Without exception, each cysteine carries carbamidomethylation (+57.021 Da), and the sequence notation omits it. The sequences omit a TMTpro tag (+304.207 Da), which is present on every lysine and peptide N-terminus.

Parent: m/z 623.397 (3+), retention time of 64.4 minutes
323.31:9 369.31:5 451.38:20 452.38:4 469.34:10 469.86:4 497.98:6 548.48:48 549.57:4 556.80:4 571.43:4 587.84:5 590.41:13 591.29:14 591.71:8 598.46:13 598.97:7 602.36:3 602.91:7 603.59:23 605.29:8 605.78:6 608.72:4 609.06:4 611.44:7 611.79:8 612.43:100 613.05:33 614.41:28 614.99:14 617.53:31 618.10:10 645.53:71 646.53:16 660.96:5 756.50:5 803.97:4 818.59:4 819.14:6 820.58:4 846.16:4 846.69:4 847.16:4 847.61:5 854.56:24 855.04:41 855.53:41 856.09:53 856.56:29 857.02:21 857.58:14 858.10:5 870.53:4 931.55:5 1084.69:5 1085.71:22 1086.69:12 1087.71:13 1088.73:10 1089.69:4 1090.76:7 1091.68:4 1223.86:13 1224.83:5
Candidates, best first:
- KSLGTQPPK - 99%
Modifications: only the fixed ones
Chemical formula: C66[13C]21H149N15[15N]6O22
Share of listed intensity explained: 40%
Protein's organism: Homo sapiens
Precursor neutral mass: 1867.169 Da
Stretches of unproven order: S2-L3, T5-Q6
Matched peaks: 612.43 -> b6++, 645.53 -> y3+, 548.48 -> y2+, 617.53 -> p-H2O+++, 603.59 -> b6-H2O++, 451.38 -> y1+, 646.53 -> y3+ isotope, 1223.86 -> b6+, 469.34 -> b3++, 323.31 -> y3++, 497.98 -> b4++, 369.31 -> b1++, 660.96 -> b7++, 1224.83 -> b6+ isotope, 931.55 -> y6+, 549.57 -> y2+ isotope, 452.38 -> y1+ isotope

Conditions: The analysed material came from Homo sapiens. The sample: material: cultured cells; extract: OOPS interface (RNA-bound proteins); mixed conditions: mesothelioma patient-derived cell lines 7T, 8T, 13T and healthy primary control cells. Proteins were subjected to digestion with trypsin. Acquired on Orbitrap Fusion Lumos with CID. Expect fragment mass errors of up to 0.5 m/z.